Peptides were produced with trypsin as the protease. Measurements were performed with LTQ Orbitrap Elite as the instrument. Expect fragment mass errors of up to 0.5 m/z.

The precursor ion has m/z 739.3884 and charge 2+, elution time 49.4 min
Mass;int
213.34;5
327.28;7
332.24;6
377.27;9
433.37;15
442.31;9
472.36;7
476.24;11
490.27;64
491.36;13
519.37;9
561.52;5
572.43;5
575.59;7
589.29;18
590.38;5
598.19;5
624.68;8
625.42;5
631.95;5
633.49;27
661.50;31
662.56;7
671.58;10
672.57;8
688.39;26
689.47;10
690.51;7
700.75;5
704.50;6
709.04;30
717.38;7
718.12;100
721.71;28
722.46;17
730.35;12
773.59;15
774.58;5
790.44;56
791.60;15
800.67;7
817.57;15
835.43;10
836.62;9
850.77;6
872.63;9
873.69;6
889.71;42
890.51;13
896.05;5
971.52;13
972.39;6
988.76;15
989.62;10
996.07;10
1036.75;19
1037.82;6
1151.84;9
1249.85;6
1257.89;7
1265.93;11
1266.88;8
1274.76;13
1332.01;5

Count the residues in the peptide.
13 residues.

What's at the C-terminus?
That is lysine (K).

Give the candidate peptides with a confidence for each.
VINDFVEK[Carbamyl]GTQGK
Confidence: probable

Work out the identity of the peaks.
213.34 b_2
327.28 b_3
332.24 y_3
433.37 y_4
442.31 b_4
472.36 y_5-H2O
490.27 y_5
491.36 y_5 M+1
561.52 a_5
572.43 b_5-NH3
589.29 b_5
590.38 b_5 M+1
624.68 y_11-H2O 2+
633.49 y_11 2+
661.50 y_6
662.56 y_6 M+1
671.58 b_6-NH3
688.39 b_6
689.47 b_6 M+1
730.35 precursor-H2O 2+
773.59 y_7-NH3
774.58 y_7-NH3 M+1
790.44 y_7
791.60 y_7 M+1
800.67 b_7-NH3
817.57 b_7
872.63 y_8-NH3
873.69 y_8-NH3 M+1
889.71 y_8
971.52 b_8-NH3
972.39 b_8-NH3 M+1
988.76 b_8
989.62 b_8 M+1
1036.75 y_9
1037.82 y_9 M+1
1151.84 y_10
1257.89 b_11-NH3
1265.93 y_11
1266.88 y_11 M+1
1274.76 b_11
1332.01 b_12

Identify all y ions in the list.
y3, y4, y5, y6, y7, y8, y9, y10 and y11.

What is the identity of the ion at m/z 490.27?
Ion y_5 is the peak at m/z 490.27: the last 5 residues (GTQGK), charge 1+.

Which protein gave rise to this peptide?
Alpha-1-antitrypsin 1-1 (Serpina1a, P07758), residues 174 to 186 (other genes whose proteins hold it: 4).